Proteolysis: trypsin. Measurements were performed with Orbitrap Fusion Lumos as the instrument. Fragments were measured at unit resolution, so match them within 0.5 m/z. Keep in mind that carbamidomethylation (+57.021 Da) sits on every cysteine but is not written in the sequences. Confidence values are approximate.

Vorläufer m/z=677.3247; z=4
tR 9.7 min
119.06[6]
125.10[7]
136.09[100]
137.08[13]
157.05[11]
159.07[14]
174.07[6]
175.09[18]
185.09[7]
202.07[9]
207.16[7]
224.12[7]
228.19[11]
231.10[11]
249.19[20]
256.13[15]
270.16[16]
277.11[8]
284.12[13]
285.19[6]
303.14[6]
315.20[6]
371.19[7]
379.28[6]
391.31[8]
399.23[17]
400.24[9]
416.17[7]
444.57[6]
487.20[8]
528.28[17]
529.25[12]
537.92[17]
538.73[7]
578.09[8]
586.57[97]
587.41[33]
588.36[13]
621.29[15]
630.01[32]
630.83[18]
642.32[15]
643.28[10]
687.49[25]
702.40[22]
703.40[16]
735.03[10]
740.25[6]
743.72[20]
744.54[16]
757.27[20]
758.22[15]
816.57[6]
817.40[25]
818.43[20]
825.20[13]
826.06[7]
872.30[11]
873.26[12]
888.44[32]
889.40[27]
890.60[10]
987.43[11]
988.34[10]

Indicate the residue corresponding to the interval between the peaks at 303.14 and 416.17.
The residue matching the gap of 113.03 is leucine or isoleucine (L/I), residue mass 113.08.

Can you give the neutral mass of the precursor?
Multiplying (m/z − 1.00728) by 4 gives a neutral mass of 2705.270 Da.

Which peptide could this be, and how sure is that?
RLEENDDDAYLNSPWADNTALKR, very high, 99%

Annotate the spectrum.
y1 = 175.09, y2 = 303.14, y3 = 416.17, y4 = 487.20, y5 = 588.36, y6 = 702.40, y7 = 817.40, y8 = 888.44, y9(2+) = 537.92, y10(2+) = 586.57, y11(2+) = 630.01, y13(2+) = 743.72, y14(2+) = 825.20, b2 = 270.16, b3 = 399.23, b4 = 528.28, b5 = 642.32, b6 = 757.27, b6(2+) = 379.28, b7 = 872.30, b8 = 987.43, y1-H2O = 157.05, b6-NH3 = 740.25, a3 = 371.19, Y immonium = 136.09, W immonium = 159.07

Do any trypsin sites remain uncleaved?
2, namely after R1 and K22.

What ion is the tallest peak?
At m/z 136.09: Y immonium, corresponding to the immonium ion of tyrosine.